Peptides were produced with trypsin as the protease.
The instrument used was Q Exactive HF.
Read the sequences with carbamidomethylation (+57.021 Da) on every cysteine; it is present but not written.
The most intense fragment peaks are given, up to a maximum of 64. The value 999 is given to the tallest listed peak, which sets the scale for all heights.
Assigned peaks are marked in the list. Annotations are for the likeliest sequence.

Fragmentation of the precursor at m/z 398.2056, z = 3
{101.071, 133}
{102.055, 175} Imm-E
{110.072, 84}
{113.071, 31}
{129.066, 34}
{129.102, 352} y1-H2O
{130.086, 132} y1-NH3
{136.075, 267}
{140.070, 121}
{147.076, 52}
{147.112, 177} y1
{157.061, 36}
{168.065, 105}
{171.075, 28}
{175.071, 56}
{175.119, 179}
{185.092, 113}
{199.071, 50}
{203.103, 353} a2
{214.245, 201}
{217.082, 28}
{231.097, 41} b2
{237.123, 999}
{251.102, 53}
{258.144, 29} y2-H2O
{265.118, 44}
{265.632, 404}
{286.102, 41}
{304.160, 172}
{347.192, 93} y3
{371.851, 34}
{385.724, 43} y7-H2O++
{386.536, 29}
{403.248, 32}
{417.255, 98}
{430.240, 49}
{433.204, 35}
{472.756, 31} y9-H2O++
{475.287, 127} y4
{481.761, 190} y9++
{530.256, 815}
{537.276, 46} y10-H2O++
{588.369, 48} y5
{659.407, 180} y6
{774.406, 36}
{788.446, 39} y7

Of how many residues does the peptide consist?
It has 11 residues.

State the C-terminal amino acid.
K, that is, lysine.

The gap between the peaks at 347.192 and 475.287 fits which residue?
With a residue mass of 128.095, lysine (K) matches the gap of 128.095.

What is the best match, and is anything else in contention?
TESSEALKAEK
Posterior probability: 99%

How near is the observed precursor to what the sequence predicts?
With a calculated m/z of 398.2067, the error comes to -2.8 ppm.

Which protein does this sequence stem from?
Microtubule-associated protein 1A (Map1a, Q9QYR6), residues 382 to 392.

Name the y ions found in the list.
y1, y3, y4, y5, y6, y7 and y9.